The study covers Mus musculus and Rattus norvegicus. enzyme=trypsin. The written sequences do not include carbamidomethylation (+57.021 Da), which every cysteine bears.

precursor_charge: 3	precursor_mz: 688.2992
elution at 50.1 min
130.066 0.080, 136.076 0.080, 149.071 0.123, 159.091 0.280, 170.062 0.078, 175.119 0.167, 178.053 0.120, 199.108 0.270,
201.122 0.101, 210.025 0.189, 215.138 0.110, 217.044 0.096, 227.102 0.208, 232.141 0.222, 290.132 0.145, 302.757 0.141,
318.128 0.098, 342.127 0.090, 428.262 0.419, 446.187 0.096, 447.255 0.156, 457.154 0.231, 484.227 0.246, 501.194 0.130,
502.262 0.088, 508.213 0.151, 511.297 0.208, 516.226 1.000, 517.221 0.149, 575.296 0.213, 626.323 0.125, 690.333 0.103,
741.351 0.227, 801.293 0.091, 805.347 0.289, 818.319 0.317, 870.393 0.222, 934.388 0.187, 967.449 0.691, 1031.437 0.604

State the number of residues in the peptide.
It contains 18 residues.

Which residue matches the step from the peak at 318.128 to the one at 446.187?
gap=128.059; residue=glutamine (Q); residue mass=128.059

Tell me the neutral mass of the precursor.
First m/z − 1.00728, then × 3: 2061.876 Da.

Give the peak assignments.
y1 +R = 175.119, y2 +G = 232.141, y4 +PV = 428.262, y5 +M[+15.9949] = 575.296, y6 +D = 690.333, y7 +D = 805.347, y8 +E = 934.388, y9 +P = 1031.437, y9^2+ = 516.226, b2 +WM = 318.128, b3 +Q = 446.187, b7 = 818.319, y5-64 = 511.297, y6-64 = 626.323, y7-64 = 741.351, y8-64 = 870.393, y9-64 = 967.449, y9-64^2+ = 484.227, b7-17 = 801.293, a2 = 290.132, int(TP) = 199.108, int(LT) = 215.138, int(PE) = 227.102, int(PED) = 342.127, int(PEDD) = 457.154, W immonium = 159.091

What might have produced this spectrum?
WMQGAEDLTPEDDM[+15.9949]PVGR (99%)

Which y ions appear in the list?
y1, y2, y4, y5, y6, y7, y8 and y9.

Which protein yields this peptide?
Receptor-type tyrosine-protein phosphatase S (Ptprs, B0V2N1, Mus musculus), residues 265 to 282; number of other genes with the same peptide: 4.

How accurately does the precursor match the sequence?
The deviation from the calculated m/z of 688.2997 is -0.7 ppm.